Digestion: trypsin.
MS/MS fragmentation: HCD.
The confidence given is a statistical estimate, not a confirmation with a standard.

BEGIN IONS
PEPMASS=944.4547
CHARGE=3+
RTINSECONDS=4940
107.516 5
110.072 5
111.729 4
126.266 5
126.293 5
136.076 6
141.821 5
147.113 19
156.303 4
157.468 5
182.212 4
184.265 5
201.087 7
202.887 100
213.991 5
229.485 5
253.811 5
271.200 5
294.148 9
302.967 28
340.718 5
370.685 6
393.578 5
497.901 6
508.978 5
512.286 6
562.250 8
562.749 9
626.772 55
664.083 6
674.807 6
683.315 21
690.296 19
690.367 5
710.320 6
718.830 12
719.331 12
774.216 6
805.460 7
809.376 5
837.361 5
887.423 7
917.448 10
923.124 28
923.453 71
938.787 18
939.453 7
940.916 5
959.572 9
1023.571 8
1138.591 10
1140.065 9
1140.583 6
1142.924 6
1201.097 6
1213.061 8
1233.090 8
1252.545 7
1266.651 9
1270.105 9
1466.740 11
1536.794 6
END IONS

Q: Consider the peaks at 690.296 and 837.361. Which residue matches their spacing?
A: The residue matching the gap of 147.065 is phenylalanine (F), residue mass 147.068.

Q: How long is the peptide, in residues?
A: Peptide length = 25 residues.

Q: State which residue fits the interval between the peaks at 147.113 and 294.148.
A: gap=147.035; residue=methionine (M) with oxidation; residue mass=147.035

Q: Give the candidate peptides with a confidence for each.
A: ATGHGEHFSAQELAEQDAFLREIM[Oxidation]K [0.99]

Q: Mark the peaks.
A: 147.113 y1 | 294.148 y2 | 805.460 y6 | 1023.571 y8 | 512.286 y8^2+ | 1138.591 y9 | 1266.651 y10 | 1466.740 y12 | 1140.065 y19^2+ | 1233.090 y21^2+ | 690.296 b7 | 837.361 b8 | 562.250 b11^2+ | 1252.545 b12 | 626.772 b12^2+ | 683.315 b13^2+ | 718.830 b14^2+ | 1213.061 b22^2+ | 959.572 y8-CH4SO | 1201.097 y21-CH4SO^2+ | 674.807 b13-NH3^2+ | 710.320 b14-NH3^2+ | 923.124 prec-CH4SO^3+ | 938.787 prec-NH3^3+ | 110.072 Imm-H | 562.749 b11^2+ isotope | 719.331 b14^2+ isotope | 923.453 prec-CH4SO^3+ isotope

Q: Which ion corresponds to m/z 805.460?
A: Peak at m/z 805.460, assigned y6: the last 6 residues (LREIMK), charge 1+.

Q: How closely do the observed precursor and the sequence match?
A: The computed m/z is 944.4521; the error is therefore +2.8 ppm.

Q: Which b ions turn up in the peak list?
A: b7, b8, b11, b12, b13, b14 and b22.